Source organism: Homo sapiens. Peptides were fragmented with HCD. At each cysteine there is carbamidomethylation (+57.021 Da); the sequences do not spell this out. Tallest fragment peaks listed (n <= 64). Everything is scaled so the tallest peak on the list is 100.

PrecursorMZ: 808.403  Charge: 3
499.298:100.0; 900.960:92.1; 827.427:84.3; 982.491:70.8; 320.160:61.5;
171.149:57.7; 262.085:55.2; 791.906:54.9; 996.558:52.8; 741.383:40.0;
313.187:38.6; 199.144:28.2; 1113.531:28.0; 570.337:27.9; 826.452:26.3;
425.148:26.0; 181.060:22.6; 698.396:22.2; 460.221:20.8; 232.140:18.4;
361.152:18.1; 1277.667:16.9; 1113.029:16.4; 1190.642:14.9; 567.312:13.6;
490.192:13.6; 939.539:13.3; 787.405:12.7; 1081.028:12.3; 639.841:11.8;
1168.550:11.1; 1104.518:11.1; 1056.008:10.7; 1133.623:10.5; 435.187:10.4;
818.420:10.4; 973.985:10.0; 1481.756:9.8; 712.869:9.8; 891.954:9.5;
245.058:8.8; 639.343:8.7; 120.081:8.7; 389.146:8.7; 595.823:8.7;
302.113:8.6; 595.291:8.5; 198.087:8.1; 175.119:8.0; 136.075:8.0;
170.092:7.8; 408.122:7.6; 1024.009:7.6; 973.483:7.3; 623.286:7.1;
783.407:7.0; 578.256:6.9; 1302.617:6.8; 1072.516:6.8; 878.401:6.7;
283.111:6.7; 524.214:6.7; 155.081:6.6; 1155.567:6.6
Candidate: VVNM(ox)YFATGFSGHGLQQAPGIGR
How sure: confident, 99%
Modified residues: oxidation on M4; Matched intensity: 88%
Peak annotations:
175.119,y1
232.140,y2
499.298,y5
570.337,y6
698.396,y7
826.452,y8
939.539,y9
996.558,y10
1133.623,y11
567.312,y11²⁺
1190.642,y12
595.823,y12²⁺
1277.667,y13
639.343,y13²⁺
712.869,y14²⁺
1481.756,y15
741.383,y15²⁺
791.906,y16²⁺
827.427,y17²⁺
900.960,y18²⁺
982.491,y19²⁺
1056.008,y20²⁺
1113.029,y21²⁺
199.144,b2
313.187,b3
460.221,b4
623.286,b5
818.420,y17-H2O²⁺
891.954,y18-H2O²⁺
973.483,y19-H2O²⁺
973.985,y19-NH3²⁺
1024.009,y20-CH4SO²⁺
1081.028,y21-CH4SO²⁺
1104.518,y21-NH3²⁺
171.149,a2
595.291,a5
155.081,int(PG)
262.085,int(NM(ox))
320.160,int(FAT)
361.152,int(VNM(ox))
425.148,int(NM(ox)Y)
524.214,int(VNM(ox)Y)
120.081,immonium F
136.075,immonium Y
639.841,y13²⁺ M+1
1113.531,y21²⁺ M+1